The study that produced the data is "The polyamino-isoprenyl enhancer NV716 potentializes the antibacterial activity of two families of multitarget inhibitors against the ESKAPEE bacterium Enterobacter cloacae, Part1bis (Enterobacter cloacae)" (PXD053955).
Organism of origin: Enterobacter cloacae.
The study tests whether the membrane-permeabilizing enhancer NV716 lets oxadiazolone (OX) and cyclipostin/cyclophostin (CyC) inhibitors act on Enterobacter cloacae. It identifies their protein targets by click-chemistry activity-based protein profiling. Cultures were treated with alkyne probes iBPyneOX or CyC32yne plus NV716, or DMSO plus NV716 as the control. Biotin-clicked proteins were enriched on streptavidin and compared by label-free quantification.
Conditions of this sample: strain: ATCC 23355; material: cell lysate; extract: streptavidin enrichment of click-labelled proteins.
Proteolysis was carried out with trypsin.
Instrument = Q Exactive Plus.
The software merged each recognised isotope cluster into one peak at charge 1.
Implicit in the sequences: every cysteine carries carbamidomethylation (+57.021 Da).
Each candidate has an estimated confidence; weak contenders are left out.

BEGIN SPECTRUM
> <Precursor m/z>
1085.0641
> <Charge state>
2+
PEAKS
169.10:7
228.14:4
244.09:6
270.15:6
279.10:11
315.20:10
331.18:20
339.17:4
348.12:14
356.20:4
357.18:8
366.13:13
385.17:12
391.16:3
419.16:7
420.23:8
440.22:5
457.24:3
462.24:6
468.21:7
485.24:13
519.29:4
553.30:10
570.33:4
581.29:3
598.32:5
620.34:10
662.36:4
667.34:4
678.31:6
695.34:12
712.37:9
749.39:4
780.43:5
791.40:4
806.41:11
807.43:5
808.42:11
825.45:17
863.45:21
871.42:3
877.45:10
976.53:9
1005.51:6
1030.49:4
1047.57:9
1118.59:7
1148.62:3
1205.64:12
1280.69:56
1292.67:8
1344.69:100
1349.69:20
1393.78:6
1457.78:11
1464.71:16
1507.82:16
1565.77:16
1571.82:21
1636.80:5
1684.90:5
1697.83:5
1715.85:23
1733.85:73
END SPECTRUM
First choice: AGLNEINLPELQAGSSIM[Oxidation]PAK [0.99]
Elemental formula: C93H157N25O32S | Calculated mass: 2168.1147 Da | Bonds covered: 13 of 20 | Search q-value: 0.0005 | Observed mass: 2168.114 Da | Stretches of unproven order: A1-N4, P9-E10, S16-I17, P19-K21
Peaks accounted for: [(315.20, "y3"), (462.24, "y4"), (662.36, "y6"), (749.39, "y7"), (806.41, "y8"), (877.45, "y9"), (1005.51, "y10"), (1118.59, "y11"), (1344.69, "y13"), (1457.78, "y14"), (1571.82, "y15"), (1684.90, "y16"), (356.20, "b4"), (485.24, "b5"), (598.32, "b6"), (712.37, "b7"), (825.45, "b8"), (1280.69, "y13-CH4SO"), (1393.78, "y14-CH4SO"), (1507.82, "y15-CH4SO"), (339.17, "b4-NH3"), (581.29, "b6-NH3"), (695.34, "b7-NH3"), (808.42, "b8-NH3"), (457.24, "a5"), (570.33, "a6"), (357.18, "int(LNE)")]